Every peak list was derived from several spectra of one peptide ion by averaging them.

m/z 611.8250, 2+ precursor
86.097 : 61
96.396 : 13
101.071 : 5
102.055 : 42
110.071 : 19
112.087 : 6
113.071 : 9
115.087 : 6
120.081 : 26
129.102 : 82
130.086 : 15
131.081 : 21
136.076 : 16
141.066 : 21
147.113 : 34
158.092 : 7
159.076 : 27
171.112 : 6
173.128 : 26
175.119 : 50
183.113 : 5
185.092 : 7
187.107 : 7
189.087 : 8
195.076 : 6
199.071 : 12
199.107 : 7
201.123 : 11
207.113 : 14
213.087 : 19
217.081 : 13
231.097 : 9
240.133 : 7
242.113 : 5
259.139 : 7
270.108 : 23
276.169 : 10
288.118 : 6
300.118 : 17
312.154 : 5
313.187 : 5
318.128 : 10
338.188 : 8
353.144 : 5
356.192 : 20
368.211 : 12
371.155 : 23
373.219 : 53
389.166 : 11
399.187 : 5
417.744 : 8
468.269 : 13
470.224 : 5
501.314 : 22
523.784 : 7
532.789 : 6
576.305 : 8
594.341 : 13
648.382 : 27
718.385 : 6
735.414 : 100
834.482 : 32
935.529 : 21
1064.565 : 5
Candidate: ASETVSFKPTR - 0.99
Calculated monoisotopic mass: 1221.6354 Da; Share of listed intensity explained: 70%
Fragment assignments:
* 175.119 = y1
* 276.169 = y2
* 373.219 = y3
* 501.314 = y4
* 648.382 = y5
* 735.414 = y6
* 368.211 = y6 2+
* 834.482 = y7
* 417.744 = y7 2+
* 935.529 = y8
* 468.269 = y8 2+
* 1064.565 = y9
* 532.789 = y9 2+
* 576.305 = y10 2+
* 159.076 = b2
* 288.118 = b3
* 389.166 = b4
* 158.092 = y1-NH3
* 259.139 = y2-NH3
* 356.192 = y3-NH3
* 718.385 = y6-NH3
* 523.784 = y9-H2O 2+
* 141.066 = b2-H2O
* 270.108 = b3-H2O
* 371.155 = b4-H2O
* 470.224 = b5-H2O
* 131.081 = a2
* 171.112 = int(PT-CO)
* 173.128 = int(TV-CO)
* 183.113 = int(TV-H2O)
* 187.107 = int(VS)
* 189.087 = int(SE-CO)
* 199.071 = int(SE-H2O)
* 199.107 = int(PT)
* 201.123 = int(TV)
* 213.087 = int(ET-H2O)
* 217.081 = int(SE)
* 231.097 = int(ET)
* 300.118 = int(SET-H2O)
* 318.128 = int(SET)
* 102.055 = imm E
* 112.087 = imm R-NH3
* 120.081 = imm F

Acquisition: Species: Escherichia coli. Spectra were acquired by HCD fragmentation.